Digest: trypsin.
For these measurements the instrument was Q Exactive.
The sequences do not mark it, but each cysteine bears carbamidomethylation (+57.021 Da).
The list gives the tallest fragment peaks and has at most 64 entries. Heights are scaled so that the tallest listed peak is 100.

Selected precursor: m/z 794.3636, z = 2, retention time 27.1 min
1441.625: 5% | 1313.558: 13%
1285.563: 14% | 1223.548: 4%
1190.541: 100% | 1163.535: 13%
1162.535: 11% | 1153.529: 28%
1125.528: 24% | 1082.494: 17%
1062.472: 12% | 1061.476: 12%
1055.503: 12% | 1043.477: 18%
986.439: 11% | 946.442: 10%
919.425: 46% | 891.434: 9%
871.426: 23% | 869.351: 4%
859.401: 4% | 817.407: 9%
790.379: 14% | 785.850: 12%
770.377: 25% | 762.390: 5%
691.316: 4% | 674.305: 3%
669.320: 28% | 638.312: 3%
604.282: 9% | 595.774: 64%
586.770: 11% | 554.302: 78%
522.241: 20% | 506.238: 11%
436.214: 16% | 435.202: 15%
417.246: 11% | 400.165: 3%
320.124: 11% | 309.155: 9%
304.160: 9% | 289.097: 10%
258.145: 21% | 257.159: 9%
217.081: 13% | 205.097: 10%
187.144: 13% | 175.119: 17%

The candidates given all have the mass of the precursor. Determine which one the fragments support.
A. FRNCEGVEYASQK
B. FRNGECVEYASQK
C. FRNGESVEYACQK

FRNGESVEYACQK, option C.

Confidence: 0.99
Peak labels: 919.425 b8; 1153.529 b10; 1125.528 a10; 258.145 y2-17; 1082.494 b9; 435.202 y3; 790.379 b7; 1285.563 a11; 1313.558 b11; 785.850 parent-17(2+); 506.238 y4; 257.159 y2-18; 604.282 b5; 891.434 a8; 762.390 a7; 1441.625 b12; 691.316 b6